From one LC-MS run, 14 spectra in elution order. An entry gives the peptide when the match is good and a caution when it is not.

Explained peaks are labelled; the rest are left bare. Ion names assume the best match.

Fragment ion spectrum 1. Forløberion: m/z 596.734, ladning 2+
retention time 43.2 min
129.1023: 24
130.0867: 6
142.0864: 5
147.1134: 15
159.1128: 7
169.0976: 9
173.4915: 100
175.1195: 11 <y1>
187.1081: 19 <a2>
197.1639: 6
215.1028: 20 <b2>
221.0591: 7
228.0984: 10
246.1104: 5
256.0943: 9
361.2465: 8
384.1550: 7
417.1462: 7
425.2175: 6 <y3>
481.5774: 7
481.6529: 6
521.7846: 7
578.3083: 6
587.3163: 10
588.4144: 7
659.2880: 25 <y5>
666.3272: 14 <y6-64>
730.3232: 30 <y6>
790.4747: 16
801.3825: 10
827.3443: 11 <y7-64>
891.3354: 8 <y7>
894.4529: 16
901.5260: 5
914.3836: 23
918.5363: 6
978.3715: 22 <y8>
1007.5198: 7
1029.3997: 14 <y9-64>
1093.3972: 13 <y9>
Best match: VDSC[Carboxymethyl]ASM[Oxidation]YSR
How sure: confident, 99%

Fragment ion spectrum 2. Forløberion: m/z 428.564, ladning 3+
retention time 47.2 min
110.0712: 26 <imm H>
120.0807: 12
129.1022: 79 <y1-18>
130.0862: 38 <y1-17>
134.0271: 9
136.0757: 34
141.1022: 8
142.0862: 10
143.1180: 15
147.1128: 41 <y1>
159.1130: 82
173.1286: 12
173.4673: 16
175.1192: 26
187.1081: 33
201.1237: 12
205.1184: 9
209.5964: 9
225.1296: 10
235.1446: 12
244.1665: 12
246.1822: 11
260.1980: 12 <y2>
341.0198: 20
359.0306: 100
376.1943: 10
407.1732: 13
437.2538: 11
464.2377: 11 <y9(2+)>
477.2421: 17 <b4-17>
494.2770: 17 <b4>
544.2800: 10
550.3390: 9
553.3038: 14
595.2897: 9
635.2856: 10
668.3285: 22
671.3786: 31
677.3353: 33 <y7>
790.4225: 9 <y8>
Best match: KEVHLGAC[Carboxymethyl]GALK
How sure: probable, 90%

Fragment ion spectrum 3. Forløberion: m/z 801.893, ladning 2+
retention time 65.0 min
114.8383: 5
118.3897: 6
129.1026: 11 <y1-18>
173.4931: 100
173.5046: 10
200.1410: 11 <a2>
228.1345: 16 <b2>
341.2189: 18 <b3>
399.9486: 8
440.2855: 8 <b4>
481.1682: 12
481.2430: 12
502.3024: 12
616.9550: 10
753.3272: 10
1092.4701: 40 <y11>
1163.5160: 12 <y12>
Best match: QVLVAPGNAGTAC[Carboxymethyl]SEK
How sure: probable, 90%

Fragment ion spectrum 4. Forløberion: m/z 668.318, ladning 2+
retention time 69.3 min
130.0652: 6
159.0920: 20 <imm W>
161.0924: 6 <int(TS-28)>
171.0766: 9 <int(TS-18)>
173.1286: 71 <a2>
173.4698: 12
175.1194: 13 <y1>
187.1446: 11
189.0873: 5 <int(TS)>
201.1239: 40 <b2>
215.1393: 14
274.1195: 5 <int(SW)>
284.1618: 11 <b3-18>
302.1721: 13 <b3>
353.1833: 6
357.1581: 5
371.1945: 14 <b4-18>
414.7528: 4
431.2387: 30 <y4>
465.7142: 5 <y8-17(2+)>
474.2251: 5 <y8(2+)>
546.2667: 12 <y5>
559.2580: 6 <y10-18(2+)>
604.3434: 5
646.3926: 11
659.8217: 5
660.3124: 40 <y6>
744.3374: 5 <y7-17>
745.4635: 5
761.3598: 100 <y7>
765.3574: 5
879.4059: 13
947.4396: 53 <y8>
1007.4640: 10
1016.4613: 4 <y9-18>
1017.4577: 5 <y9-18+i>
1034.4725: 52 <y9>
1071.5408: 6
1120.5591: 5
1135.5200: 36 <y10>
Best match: SLTSWTNDQGAR
How sure: confident, 99%
Looks chimeric with: TLIQNC[Carboxymethyl]GASTIR, 2+, precursor 667.84. Ions: b2 215.1393, y6 604.3434, y7 765.3574, y8 879.4059, y9 1007.4640

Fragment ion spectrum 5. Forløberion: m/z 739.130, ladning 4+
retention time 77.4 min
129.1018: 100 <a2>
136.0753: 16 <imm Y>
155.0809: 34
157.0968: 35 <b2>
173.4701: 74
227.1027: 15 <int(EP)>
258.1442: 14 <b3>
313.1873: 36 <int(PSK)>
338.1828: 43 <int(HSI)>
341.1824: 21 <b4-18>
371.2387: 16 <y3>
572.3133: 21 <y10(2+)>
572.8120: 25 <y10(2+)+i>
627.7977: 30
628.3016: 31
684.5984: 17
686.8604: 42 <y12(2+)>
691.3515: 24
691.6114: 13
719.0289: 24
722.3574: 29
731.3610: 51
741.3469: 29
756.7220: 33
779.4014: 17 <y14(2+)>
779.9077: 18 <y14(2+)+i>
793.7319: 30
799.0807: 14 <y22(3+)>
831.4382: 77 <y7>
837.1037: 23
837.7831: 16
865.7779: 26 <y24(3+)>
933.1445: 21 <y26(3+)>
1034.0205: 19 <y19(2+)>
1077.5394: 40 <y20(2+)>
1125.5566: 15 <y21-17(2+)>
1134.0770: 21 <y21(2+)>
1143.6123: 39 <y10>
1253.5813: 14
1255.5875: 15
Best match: GVTTSLQISGDHSINATQPSKPYAEPVR
How sure: probable, 90%

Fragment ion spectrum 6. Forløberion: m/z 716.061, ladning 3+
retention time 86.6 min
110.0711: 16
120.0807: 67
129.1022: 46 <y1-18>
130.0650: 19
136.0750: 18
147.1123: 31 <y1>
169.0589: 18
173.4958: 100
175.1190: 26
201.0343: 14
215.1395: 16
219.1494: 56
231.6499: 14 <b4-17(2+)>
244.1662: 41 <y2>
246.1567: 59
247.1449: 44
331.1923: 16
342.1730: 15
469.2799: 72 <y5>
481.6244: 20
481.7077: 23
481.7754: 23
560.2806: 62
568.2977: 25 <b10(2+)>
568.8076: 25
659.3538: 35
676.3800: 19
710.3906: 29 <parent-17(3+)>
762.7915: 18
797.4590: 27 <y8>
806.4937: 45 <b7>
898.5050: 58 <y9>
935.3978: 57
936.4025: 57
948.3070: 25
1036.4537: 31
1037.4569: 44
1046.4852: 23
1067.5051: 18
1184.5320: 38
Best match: RPKPLVDPAC[Carboxymethyl]ITSIQPGAPK
How sure: probable, 90%

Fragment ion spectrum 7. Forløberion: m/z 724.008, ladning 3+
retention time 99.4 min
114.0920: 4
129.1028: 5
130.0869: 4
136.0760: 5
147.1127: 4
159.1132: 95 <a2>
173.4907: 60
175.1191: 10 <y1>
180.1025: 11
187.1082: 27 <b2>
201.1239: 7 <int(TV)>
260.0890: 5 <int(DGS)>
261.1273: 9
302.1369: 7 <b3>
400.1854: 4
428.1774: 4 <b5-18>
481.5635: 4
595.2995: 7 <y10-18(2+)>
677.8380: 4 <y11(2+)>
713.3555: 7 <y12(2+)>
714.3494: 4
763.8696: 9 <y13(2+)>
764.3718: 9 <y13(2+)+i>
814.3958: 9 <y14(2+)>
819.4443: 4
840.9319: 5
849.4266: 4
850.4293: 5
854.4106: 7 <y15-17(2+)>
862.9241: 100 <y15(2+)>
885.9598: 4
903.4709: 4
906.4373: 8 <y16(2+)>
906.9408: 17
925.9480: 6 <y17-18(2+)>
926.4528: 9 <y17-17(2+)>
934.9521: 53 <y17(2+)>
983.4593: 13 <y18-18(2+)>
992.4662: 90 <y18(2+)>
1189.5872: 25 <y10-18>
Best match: SVDGSPTTAFTVLEC[Carboxymethyl]EGSRR
How sure: probable, 90%

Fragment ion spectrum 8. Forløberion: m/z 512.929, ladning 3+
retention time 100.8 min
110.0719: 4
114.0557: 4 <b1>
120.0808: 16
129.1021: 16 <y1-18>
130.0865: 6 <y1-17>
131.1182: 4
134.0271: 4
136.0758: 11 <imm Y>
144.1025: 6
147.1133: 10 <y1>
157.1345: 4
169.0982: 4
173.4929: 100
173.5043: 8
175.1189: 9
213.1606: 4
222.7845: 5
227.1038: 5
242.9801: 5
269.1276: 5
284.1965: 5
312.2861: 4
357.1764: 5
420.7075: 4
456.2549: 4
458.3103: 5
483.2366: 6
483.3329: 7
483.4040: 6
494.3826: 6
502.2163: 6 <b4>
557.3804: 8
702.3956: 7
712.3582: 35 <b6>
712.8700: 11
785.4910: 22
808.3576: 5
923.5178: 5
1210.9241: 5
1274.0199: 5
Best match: [Acetyl]-AC[Carboxymethyl]ARPLISVYSEK
How sure: probable, 90%

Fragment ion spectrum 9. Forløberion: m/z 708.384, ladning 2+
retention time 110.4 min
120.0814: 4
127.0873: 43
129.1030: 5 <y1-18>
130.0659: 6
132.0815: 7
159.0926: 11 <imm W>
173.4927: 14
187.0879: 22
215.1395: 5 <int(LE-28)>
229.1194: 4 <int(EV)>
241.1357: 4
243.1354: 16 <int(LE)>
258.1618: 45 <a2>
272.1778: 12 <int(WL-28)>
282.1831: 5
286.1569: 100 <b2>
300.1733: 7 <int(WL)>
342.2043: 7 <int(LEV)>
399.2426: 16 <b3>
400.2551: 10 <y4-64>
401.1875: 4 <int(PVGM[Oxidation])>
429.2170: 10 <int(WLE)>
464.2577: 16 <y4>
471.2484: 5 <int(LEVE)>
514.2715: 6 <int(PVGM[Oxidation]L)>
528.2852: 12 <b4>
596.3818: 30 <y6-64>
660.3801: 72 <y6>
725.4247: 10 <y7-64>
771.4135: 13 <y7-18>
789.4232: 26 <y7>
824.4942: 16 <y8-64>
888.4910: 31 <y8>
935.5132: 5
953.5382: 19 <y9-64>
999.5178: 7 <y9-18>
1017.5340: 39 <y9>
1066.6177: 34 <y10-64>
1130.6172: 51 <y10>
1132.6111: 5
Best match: VWLEVEPVGM[Oxidation]LK
How sure: confident, 99%

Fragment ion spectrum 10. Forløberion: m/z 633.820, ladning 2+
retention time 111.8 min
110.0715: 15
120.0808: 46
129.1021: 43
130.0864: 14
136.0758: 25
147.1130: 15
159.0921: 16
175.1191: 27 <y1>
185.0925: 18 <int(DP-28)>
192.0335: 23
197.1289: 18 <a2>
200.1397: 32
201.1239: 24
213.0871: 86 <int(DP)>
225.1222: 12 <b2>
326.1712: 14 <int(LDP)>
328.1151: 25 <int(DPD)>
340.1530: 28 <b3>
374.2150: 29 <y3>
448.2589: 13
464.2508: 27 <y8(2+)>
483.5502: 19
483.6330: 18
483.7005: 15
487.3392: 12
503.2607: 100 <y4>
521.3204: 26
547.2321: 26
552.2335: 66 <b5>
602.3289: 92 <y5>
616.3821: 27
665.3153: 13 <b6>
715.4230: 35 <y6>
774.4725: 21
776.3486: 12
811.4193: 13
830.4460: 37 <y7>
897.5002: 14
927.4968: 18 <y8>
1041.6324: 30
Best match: [Gln->pyro-Glu]-QLDPDLVEAQR
How sure: confident, 99%

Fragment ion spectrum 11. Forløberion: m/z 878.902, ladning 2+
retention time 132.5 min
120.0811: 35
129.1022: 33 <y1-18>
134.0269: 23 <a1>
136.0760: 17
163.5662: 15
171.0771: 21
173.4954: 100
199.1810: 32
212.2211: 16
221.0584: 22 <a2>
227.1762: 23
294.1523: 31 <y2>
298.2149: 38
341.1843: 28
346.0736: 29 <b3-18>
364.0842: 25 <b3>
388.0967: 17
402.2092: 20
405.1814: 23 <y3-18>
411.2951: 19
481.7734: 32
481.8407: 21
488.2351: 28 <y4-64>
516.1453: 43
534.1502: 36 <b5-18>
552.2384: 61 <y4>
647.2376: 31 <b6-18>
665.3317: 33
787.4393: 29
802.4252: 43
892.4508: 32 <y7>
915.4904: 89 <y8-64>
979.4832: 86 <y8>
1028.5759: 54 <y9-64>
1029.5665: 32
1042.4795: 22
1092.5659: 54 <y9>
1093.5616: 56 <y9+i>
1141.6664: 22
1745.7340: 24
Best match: C[Carboxymethyl]SDSTLLSNLLEEM[Oxidation]K
How sure: probable, 90%

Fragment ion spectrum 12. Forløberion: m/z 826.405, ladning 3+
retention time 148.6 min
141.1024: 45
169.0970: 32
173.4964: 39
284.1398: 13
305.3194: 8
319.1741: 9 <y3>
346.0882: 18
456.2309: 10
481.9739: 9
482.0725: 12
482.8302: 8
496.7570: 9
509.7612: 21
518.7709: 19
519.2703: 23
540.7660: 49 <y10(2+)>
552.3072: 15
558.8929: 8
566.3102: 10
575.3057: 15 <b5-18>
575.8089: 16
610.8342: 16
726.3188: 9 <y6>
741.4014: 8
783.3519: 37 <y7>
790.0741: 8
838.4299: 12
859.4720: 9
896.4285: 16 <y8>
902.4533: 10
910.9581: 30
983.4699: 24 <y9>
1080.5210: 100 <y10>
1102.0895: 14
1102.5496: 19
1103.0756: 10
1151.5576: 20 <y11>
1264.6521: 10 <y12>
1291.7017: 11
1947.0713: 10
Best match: [Acetyl]-APPWVPAM[Oxidation]GFTLAPSLGC[Carboxymethyl]FVGSR
How sure: probable, 90%

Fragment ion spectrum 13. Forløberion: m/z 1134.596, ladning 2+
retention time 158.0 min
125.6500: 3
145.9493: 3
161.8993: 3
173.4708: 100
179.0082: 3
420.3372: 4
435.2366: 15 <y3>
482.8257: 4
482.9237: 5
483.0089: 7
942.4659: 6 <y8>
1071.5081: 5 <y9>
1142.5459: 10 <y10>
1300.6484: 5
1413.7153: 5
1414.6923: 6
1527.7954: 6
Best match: SLSALGNVISALAEGSTYVPYR
How sure: possible, 60%

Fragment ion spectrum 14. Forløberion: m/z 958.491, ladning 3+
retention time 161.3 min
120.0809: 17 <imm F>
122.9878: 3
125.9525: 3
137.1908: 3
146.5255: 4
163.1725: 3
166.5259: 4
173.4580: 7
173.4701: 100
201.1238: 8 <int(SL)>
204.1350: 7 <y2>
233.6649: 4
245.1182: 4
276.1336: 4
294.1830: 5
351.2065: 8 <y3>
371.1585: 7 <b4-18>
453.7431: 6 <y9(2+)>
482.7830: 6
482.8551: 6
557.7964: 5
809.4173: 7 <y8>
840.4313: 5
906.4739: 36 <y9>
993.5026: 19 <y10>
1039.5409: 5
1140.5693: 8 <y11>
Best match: VDSSVLGSLSSVPLTGFSFSPGNSSLFGK
How sure: possible, 60%

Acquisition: Species of origin: Homo sapiens. Recorded for this sample: material: immortalized podocytes, streptavidin pulldown; treatment: BioID bait Cdc42; genotype: wild type. Protein digestion was performed with trypsin. Spectra from Orbitrap Fusion.